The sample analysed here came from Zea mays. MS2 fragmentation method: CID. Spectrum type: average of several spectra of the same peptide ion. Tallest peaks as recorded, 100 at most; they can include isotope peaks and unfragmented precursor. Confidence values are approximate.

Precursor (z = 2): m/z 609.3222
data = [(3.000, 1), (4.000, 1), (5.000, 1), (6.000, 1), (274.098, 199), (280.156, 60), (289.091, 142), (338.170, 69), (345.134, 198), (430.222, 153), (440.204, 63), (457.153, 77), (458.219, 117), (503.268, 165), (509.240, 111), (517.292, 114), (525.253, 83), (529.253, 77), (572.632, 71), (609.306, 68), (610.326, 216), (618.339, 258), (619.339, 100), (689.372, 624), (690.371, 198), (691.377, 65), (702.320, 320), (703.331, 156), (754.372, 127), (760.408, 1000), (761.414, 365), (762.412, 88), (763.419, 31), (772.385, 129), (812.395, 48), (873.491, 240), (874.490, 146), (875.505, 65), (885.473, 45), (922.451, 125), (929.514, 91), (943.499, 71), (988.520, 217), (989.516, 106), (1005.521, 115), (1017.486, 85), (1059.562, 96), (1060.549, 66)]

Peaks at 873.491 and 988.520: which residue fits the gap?
A difference of 115.029 is observed; it matches aspartate (D), residue mass 115.027.

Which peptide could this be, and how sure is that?
ASADLAATAADLK (99%)

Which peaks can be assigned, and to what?
760.41 (y8); 689.37 (y7); 761.41 (y8 iso1); 618.34 (y6); 873.49 (y9); 988.52 (y10); 274.10 (SAD internal); 690.37 (y7 iso1); 345.13 (b4); 430.22 (a5); 874.49 (y9 iso1); 772.39 (b9); 754.37 (b9-H2O); 458.22 (b5); 517.29 (y5); 989.52 (y10 iso1); 619.34 (y6 iso1); 1059.56 (y11); 762.41 (y8 iso2); 529.25 (b6); 609.31 (precursor^2+); 1060.55 (y11 iso1); 691.38 (y7 iso2); 875.51 (y9 iso2); 440.20 (b5-H2O); 763.42 (y8 iso3)

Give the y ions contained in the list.
y5, y6, y7, y8, y9, y10 and y11.